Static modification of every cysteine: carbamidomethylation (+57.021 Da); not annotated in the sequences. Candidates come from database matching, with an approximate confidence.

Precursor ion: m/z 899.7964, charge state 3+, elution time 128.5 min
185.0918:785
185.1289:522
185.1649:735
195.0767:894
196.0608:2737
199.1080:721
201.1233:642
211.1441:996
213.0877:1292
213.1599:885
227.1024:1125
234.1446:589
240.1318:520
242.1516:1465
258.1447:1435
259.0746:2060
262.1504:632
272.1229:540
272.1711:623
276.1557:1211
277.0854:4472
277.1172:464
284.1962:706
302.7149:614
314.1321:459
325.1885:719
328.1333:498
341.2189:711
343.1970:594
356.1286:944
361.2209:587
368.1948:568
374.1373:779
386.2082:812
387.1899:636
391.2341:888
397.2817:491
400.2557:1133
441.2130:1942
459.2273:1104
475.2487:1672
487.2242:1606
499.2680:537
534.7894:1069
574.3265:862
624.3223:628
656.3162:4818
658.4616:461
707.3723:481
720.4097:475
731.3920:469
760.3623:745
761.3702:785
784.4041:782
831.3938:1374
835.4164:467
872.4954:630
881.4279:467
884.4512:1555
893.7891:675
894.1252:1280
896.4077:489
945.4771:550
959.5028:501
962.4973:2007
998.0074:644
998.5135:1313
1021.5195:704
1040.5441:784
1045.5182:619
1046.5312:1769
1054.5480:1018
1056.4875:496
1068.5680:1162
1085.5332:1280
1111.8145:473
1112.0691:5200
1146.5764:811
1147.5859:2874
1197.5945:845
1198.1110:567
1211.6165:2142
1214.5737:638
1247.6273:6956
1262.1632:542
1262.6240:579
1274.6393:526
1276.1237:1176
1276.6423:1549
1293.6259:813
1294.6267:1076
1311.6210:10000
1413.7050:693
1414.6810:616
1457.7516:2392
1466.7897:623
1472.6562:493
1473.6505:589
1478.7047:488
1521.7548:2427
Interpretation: IRQLEEDLAVAVEARDDALDAQEK (confidence 99%)
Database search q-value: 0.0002; Source protein: Non-muscle myosin heavy chain II (nmy-2, Q22869); Protein positions: 1348-1371; Organism: Caenorhabditis elegans
Annotation: 242.1516 [int(AVA)], 258.1447 [y2-H2O+], 276.1557 [y2+], 284.1962 [int(LAV)], 341.2189 [int(AVAV)], 386.2082 [y3-H2O+], 387.1899 [y3-NH3+], 475.2487 [y4+], 499.2680 [b8++], 534.7894 [b9++], 884.4512 [b7+], 893.7891 [precursor-H2O+++], 894.1252 [precursor-NH3+++], 962.4973 [b17++], 998.0074 [b18++], 998.5135 [b18++ 13C], 1054.5480 [b19++], 1068.5680 [b9+], 1112.0691 [b20++], 1147.5859 [b21++], 1211.6165 [b22++], 1214.5737 [y22++], 1276.1237 [b23++], 1466.7897 [b13+]
Likely also present: TSMGM(ox)DISDLDLENIK, 2+, precursor 899.42. Ions: 731.3920 [y6+], 959.5028 [y8+], 1046.5312 [y9+], 1478.7047 [y13+]

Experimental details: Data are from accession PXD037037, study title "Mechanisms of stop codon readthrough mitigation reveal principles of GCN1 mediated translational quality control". Organisms in this study: Caenorhabditis elegans and Homo sapiens. The proteins were cleaved with trypsin. Peptides were fragmented with HCD and the spectra were recorded on Q Exactive HF.